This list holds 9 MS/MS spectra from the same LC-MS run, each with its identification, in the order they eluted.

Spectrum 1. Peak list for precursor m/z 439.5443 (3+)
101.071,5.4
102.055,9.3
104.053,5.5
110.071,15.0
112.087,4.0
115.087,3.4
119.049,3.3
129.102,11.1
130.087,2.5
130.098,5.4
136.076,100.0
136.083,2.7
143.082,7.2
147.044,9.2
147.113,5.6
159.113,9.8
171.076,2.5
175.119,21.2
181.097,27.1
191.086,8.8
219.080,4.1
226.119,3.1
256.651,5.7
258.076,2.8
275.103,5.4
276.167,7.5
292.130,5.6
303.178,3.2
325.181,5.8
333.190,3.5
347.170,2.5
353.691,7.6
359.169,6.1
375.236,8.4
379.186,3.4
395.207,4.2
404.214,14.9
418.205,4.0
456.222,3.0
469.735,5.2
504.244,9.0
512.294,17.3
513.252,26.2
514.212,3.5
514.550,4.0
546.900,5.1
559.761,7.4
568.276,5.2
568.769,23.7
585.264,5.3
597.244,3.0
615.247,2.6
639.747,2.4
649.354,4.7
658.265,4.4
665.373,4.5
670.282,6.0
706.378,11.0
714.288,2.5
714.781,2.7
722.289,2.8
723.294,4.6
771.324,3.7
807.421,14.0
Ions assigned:
y1: 175.119
y2: 276.167
y3: 375.236
y4: 512.294
y4^2: 256.651
y5: 649.354
y5^2: 325.181
y6: 706.378
y6^2: 353.691
y7: 807.421
y7^2: 404.214
y8^2: 469.735
y9^2: 513.252
b2: 292.130
y7-H2O^2: 395.207
y9-H2O^2: 504.244
y10-H2O^2: 568.276
y10-NH3^2: 568.769
b2-NH3: 275.103
internal SM-CO: 191.086
internal SM: 219.080
Q immonium: 101.071
M immonium: 104.053
H immonium: 110.071
R-NH3 immonium: 112.087
Y immonium: 136.076
Peptide call: YQSMTGHHVTR
Conf.: 0.99
Other possibilities: none found

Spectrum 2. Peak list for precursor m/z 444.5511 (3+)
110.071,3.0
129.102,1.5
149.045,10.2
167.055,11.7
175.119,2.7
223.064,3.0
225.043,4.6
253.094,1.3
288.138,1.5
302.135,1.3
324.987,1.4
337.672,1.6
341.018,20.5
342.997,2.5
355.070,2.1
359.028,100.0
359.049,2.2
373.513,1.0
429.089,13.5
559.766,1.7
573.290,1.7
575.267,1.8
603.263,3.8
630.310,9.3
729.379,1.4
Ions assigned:
y1: 175.119
y5: 573.290
y6: 630.310
y7: 729.379
y10^2: 559.766
y10^3: 373.513
b6: 603.263
b6^2: 302.135
a6: 575.267
H immonium: 110.071
Peptide call: GGVHDHVGGGFHR
Conf.: 0.90
Other possibilities: none found

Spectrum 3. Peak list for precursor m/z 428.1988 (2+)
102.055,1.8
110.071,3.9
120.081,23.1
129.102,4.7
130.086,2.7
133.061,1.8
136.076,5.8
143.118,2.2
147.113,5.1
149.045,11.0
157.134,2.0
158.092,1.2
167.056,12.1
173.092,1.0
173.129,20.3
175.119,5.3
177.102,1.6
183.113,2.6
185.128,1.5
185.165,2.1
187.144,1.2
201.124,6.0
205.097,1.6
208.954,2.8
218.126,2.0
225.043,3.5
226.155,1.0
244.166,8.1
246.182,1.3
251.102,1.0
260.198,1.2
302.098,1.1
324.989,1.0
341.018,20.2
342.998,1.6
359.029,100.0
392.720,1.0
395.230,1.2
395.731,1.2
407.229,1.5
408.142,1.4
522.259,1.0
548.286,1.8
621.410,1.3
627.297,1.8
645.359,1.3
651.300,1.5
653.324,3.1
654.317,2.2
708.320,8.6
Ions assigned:
y1: 147.113
y2: 244.166
y3: 407.229
y4: 522.259
y5: 651.300
y6: 708.320
b2: 205.097
y1-H2O: 129.102
y1-NH3: 130.086
y2-H2O: 226.155
a2: 177.102
internal GED: 302.098
internal EDY: 408.142
E immonium: 102.055
F immonium: 120.081
Y immonium: 136.076
Peptide call: FGEDYPK
Conf.: 0.99
Other possibilities: none found

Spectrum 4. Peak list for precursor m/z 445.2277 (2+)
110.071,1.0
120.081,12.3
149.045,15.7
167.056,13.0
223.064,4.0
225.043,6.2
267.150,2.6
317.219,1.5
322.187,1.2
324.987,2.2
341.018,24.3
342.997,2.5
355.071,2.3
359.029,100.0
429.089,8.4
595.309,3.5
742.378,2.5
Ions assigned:
y3: 317.219
y5: 595.309
y6: 742.378
a2: 267.150
F immonium: 120.081
Peptide call: FFYDGLK
Conf.: 0.90
Other possibilities: none found

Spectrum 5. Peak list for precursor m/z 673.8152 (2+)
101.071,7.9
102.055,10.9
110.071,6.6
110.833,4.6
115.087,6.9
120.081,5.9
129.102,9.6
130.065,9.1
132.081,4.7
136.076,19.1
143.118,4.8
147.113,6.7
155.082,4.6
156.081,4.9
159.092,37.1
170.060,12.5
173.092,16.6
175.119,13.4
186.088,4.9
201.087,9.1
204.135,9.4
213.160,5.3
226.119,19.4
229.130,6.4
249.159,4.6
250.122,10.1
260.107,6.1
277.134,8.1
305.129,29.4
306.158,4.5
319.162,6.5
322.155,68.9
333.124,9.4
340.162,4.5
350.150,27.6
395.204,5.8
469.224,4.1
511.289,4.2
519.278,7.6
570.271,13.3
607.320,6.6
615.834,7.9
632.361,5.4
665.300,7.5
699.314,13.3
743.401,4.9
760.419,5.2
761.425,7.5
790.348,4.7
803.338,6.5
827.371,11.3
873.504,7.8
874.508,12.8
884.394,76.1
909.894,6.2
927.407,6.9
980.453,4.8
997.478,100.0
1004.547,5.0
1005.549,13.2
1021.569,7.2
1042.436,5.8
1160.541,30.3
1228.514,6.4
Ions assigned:
y1: 175.119
y2: 306.158
y3: 469.224
y4: 570.271
y5: 699.314
y6: 827.371
y7: 884.394
y8: 997.478
y9: 1160.541
b2: 350.150
y8-NH3: 980.453
a2: 322.155
p-NH3^2: 665.300
internal GQ: 186.088
Q immonium: 101.071
E immonium: 102.055
Y immonium: 136.076
W immonium: 159.092
Peptide call: WYLGQETYMR
Conf.: 0.99
Other possibilities: none found

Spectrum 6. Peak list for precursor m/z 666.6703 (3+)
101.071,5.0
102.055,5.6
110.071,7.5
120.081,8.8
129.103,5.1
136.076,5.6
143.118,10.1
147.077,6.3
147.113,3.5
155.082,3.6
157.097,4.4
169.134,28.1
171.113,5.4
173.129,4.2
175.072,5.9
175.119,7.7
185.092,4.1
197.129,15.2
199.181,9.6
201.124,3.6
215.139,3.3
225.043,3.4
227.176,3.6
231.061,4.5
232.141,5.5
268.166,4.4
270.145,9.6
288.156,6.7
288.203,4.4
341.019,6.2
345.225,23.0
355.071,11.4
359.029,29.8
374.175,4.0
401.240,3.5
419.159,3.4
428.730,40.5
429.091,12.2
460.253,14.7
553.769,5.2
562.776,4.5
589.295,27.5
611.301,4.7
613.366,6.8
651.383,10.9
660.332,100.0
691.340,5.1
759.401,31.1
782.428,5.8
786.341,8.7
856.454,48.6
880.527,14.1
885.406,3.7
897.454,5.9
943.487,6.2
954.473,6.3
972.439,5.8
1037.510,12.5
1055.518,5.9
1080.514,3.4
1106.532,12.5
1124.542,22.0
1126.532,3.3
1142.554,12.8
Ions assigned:
y1: 175.119
y2: 232.141
y3: 345.225
y4: 460.253
y5: 589.295
y6: 660.332
y7: 759.401
y8: 856.454
y8^2: 428.730
y9: 943.487
b2: 175.072
b3: 288.156
b7: 782.428
b8: 897.454
b9: 954.473
b10: 1055.518
b11: 1142.554
b3-H2O: 270.145
b10-H2O: 1037.510
b11-H2O: 1124.542
b11-H2O^2: 562.776
b12-H2O^2: 611.301
a2: 147.077
internal VA-CO: 143.118
internal SP-CO: 157.097
internal PV-CO: 169.134
internal VA: 171.113
internal SL-CO: 173.129
internal SP: 185.092
internal PV: 197.129
internal SL: 201.124
internal PVA: 268.166
E immonium: 102.055
H immonium: 110.071
Peptide call: SSLMLHIDGTSPVAEDIGR
Conf.: 0.99
Other possibilities: none found

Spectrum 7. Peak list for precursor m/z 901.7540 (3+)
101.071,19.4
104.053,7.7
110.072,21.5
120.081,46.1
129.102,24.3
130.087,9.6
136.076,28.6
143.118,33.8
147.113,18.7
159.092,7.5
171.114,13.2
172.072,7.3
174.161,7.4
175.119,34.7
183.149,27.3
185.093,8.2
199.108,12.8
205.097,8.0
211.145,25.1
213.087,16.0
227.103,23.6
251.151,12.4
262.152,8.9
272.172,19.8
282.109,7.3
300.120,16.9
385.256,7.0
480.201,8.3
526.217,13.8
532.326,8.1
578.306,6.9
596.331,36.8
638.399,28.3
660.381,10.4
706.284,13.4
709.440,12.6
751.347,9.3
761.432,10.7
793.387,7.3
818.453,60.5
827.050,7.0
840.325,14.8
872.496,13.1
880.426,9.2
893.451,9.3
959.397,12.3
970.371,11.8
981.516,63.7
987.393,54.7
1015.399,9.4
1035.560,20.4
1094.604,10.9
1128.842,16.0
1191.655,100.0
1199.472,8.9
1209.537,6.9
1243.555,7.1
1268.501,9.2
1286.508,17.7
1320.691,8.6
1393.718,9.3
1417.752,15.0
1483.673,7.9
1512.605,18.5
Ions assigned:
y1: 175.119
y2: 272.172
y3: 385.256
y4: 532.326
y5: 660.381
y6: 761.432
y7: 818.453
y8: 981.516
y9: 1094.604
y10: 1191.655
y10^2: 596.331
y11: 1320.691
y12: 1417.752
b8: 840.325
b9: 987.393
b11: 1199.472
b12: 1286.508
b14: 1512.605
b9-NH3: 970.371
b12-H2O: 1268.501
a9: 959.397
internal PI-CO: 183.149
internal SP: 185.093
internal PE-CO: 199.108
internal PI: 211.145
internal PD: 213.087
internal PE: 227.103
internal PDS-H2O: 282.109
internal PDS: 300.120
internal PDSPE: 526.217
Q immonium: 101.071
H immonium: 110.072
F immonium: 120.081
Y immonium: 136.076
Peptide call: NDNSHGTNFPDSPEPIYGTQFLPR
Conf.: 0.99
Other possibilities: none found

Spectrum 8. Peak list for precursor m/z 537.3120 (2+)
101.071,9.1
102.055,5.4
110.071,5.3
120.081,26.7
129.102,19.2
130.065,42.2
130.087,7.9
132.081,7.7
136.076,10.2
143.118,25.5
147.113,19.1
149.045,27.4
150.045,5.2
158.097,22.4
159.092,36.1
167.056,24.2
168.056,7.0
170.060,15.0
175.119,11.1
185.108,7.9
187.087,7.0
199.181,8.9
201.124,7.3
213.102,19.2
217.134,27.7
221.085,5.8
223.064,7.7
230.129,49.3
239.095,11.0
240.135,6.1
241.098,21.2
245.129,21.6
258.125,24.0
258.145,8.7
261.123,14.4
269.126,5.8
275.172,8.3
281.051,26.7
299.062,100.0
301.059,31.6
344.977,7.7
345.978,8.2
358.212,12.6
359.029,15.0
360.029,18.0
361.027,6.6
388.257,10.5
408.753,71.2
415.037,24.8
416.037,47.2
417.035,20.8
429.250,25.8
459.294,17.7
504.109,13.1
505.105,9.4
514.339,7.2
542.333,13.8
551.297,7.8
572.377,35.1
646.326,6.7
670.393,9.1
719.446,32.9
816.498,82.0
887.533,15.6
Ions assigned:
y1: 147.113
y2: 275.172
y3: 388.257
y4: 459.294
y5: 572.377
y6: 719.446
y7: 816.498
y7^2: 408.753
y8: 887.533
b2: 258.125
y1-H2O: 129.102
y1-NH3: 130.087
y2-NH3: 258.145
a2: 230.129
internal PFL: 358.212
internal APFL: 429.250
internal PFLAL: 542.333
internal PFLALQ: 670.393
Q immonium: 101.071
F immonium: 120.081
W immonium: 159.092
Peptide call: WAPFLALQK
Conf.: 0.99
Other possibilities: none found

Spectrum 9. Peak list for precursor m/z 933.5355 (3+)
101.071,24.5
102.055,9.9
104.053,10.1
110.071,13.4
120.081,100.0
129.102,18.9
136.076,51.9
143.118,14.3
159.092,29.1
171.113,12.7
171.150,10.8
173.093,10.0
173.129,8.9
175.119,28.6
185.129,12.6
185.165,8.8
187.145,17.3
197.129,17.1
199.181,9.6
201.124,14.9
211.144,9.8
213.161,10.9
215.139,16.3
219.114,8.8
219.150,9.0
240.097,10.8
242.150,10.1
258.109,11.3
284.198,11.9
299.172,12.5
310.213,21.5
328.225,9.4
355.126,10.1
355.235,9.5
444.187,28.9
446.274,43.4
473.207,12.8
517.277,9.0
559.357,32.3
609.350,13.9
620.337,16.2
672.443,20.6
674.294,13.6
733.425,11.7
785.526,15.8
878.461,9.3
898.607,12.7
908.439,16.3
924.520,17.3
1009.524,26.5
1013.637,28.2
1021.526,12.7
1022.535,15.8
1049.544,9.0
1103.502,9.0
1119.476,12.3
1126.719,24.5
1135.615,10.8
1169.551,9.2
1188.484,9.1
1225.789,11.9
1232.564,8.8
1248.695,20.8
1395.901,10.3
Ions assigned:
y1: 175.119
y4: 446.274
y5: 559.357
y6: 672.443
y7: 785.526
y8: 898.607
y9: 1013.637
y10: 1126.719
y11: 1225.789
y13: 1395.901
b2: 171.113
b3: 299.172
b5: 517.277
a2: 143.118
internal LLG: 284.198
Q immonium: 101.071
F immonium: 120.081
Y immonium: 136.076
Peptide call: GLQFASFVVQYYGLVLDLLLLGLTR
Conf.: 0.99
Other possibilities: none found

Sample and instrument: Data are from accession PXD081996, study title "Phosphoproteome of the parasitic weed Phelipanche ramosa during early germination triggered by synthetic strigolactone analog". Protease for the digest: trypsin. Acquisition: HCD on Orbitrap Exploris 240.